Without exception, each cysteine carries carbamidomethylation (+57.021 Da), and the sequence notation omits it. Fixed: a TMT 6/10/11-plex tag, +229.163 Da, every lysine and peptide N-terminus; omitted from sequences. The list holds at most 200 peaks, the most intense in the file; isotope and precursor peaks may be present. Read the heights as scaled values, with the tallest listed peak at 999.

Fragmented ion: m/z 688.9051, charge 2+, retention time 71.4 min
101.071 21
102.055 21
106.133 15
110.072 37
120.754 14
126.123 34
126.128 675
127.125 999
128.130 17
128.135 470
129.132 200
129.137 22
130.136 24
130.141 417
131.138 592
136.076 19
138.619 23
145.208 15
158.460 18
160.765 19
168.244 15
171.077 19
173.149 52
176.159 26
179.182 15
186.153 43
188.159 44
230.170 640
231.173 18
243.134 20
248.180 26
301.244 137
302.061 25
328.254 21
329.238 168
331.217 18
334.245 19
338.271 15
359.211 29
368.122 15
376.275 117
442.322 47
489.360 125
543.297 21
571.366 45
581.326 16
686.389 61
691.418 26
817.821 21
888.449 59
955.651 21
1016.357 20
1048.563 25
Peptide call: VLEDSDLK (confident, 99%)
Elemental formula: C55[13C]8H107N11[15N]2O20
Mass error: -0.6 ppm
Backbone bonds with an ion: 6 of 7
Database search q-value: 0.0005
Protein match: Endoplasmic reticulum chaperone BiP (HSPA5, P11021)
Residues: 345-352
Taxon: Homo sapiens
Measured neutral mass: 1375.796 Da
Labelled peaks: 376.275: y1, 489.360: y2, 691.418: y4, 1048.563: y7, 329.238: b1, 442.322: b2, 571.366: b3, 686.389: b4, 888.449: b6, 301.244: a1, 102.055: imm. E, 230.170: intact tag, 126.123: tag reporter, 126.128: tag reporter, 127.125: tag reporter, 128.130: tag reporter, 128.135: tag reporter, 129.132: tag reporter, 129.137: tag reporter, 130.136: tag reporter, 130.141: tag reporter, 131.138: tag reporter, 231.173: intact tag 13C

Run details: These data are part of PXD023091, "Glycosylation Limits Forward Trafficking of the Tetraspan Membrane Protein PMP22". The biological source of the sample is Homo sapiens. Digestion of the proteins employed trypsin. Method used for fragmentation: HCD.